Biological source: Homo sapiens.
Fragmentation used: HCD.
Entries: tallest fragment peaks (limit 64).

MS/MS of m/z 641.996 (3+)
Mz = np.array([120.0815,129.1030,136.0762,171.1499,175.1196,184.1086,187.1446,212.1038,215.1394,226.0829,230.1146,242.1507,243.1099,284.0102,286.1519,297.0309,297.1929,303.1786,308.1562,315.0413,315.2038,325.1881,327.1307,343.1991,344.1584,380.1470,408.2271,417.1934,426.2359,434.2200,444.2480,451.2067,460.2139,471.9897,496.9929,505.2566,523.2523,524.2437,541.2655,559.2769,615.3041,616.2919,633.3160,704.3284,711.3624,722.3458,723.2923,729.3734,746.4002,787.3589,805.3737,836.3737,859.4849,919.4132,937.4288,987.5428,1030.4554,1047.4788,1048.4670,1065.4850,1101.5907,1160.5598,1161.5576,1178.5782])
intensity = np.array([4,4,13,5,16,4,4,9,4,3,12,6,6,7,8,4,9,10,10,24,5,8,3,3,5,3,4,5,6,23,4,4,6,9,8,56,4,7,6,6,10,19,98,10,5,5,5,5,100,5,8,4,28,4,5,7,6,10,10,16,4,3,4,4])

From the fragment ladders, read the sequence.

The precursor m/z of 641.996 at charge 3+ translates to a neutral mass of 1922.966 Da.

y series, read from the C-terminus, starting from water plus a proton (19.018):
y1 175.1196: +156.1018 = R
y2 303.1786: +128.0590 = Q
y3 434.2200: +131.0414 = M
y4 505.2566: +71.0366 = A
y5 633.3160: +128.0594 = Q
y6 746.4002: +113.0842 = L/I
y7 859.4849: +113.0847 = L/I
y8 987.5428: +128.0579 = Q
y9 1101.5907: +114.0479 = N
Last y ion to whole peptide (MH+): 822.38 = a stretch that the mass alone does not identify

b ladder (N-terminus first), start = proton (1.007):
b? 230.1146: +229.1073 = a gap, perhaps Q + T
b? 343.1991: +113.0845 = L/I
b? 444.2480: +101.0489 = T
b? 559.2769: +115.0289 = D
b? 937.4288: +378.1519 = a stretch that the mass alone does not identify
b? 1065.4850: +128.0562 = Q
b? 1178.5782: +113.0932 = L/I

Joining the ladders at b 559.2769 and y 1101.5907: 264.11 = a gap, perhaps T + Y

Together the steps give <229.1073>LTD<264.11>NQLLQAMQR, with each open stretch written as its mass. L stands for leucine or isoleucine, which have the same mass.

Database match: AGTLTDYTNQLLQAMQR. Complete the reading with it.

- AGT: calculated 229.106, observed 229.1073
- YT: calculated 264.111, observed 264.11
Whole peptide: calculated 1922.952 Da, measured 1922.966.

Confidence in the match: confident, 99%
Fragment matches:
| m/z | ion |
|---|---|
| 175.1196 | y1 |
| 303.1786 | y2 |
| 434.2200 | y3 |
| 505.2566 | y4 |
| 633.3160 | y5 |
| 746.4002 | y6 |
| 859.4849 | y7 |
| 987.5428 | y8 |
| 1101.5907 | y9 |
| 230.1146 | b3 |
| 343.1991 | b4 |
| 444.2480 | b5 |
| 559.2769 | b6 |
| 937.4288 | b9 |
| 1065.4850 | b10 |
| 1178.5782 | b11 |
| 286.1519 | y2-17 |
| 417.1934 | y3-17 |
| 616.2919 | y5-17 |
| 729.3734 | y6-17 |
| 212.1038 | b3-18 |
| 325.1881 | b4-18 |
| 426.2359 | b5-18 |
| 541.2655 | b6-18 |
| 704.3284 | b7-18 |
| 805.3737 | b8-18 |
| 919.4132 | b9-18 |
| 1047.4788 | b10-18 |
| 1048.4670 | b10-17 |
| 1160.5598 | b11-18 |
| 315.2038 | a4 |
| 187.1446 | TL-28 internal |
| 215.1394 | TL internal |
| 242.1507 | QL internal |
| 243.1099 | NQ internal |
| 344.1584 | TNQ internal |
| 380.1470 | TDY internal |
| 136.0762 | imm Y |
| 1161.5576 | b11-18 13C |